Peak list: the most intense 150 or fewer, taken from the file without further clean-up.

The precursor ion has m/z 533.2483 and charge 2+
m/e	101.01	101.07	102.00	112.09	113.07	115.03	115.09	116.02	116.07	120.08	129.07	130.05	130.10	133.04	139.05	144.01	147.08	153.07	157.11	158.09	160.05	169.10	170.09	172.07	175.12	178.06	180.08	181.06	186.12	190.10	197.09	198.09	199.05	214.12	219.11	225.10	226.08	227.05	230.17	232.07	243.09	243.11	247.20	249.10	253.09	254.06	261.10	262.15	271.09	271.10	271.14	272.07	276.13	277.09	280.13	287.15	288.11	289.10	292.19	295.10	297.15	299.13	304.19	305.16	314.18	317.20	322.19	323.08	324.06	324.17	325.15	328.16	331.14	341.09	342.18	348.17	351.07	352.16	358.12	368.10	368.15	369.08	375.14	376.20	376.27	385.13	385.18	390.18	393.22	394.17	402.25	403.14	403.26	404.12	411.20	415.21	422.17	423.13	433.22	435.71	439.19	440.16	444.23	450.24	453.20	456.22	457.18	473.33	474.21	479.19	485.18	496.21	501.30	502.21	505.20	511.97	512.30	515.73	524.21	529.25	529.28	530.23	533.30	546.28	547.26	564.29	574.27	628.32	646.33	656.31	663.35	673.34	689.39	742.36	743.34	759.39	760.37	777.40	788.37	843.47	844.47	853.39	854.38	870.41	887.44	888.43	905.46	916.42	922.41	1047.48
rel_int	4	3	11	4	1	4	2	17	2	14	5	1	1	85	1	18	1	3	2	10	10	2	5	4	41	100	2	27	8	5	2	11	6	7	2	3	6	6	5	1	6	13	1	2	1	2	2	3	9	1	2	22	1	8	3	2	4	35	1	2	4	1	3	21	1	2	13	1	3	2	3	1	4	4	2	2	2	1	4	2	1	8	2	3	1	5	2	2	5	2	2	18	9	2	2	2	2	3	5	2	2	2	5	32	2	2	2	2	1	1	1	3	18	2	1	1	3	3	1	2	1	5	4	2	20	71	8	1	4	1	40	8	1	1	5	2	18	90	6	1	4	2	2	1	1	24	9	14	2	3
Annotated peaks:
ion	m/z
y(1)	175.12
y(2)	322.19
y(3)	393.22
y(4)	450.24
y(5)	564.29
y(6)	663.35
y(7)	777.40
y(8)	905.46
b(2)	289.10
b(3)	403.14
b(4)	502.21
y(1)-H2O	157.11
y(1)-NH3	158.09
y(2)-NH3	305.16
y(3)-NH3	376.20
y(4)-NH3	433.22
y(5)-NH3	547.26
y(6)-NH3	646.33
y(7)-NH3	760.37
y(8)-NH3	888.43
b(2)-H2O	271.09
b(2)-NH3	272.07
b(3)-H2O	385.13
b(4)-NH3	485.18
a(1)	133.04
a(2)	261.10
a(3)	375.14
a(4)	474.21
internal GA	129.07
internal NG	172.07
internal NV-CO	186.12
internal NV	214.12
internal AF	219.11
internal QN	243.11
internal VNG	271.14
internal GAF	276.13
internal NVN	328.16
internal QNV	342.18
internal NVNG	385.18
internal NGAF	390.18
imm Q	101.07
imm R-NH3	112.09
imm F	120.08
Call: C[+57.0215]QNVNGAFR, 99%
Modifications: carbamidomethylation on C1
Error: -0.1 ppm
Bond coverage: 8 of 8
Organism: Nematostella vectensis
Order taken from the database: none

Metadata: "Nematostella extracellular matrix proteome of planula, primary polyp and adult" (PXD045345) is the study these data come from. The specimen is from Nematostella vectensis. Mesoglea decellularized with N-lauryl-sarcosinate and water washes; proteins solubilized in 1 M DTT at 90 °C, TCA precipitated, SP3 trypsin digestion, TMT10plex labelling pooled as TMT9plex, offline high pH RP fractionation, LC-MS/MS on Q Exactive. The sample: material: decellularized mesoglea (extracellular matrix). Proteins were proteolysed with trypsin. Instrument | Q Exactive.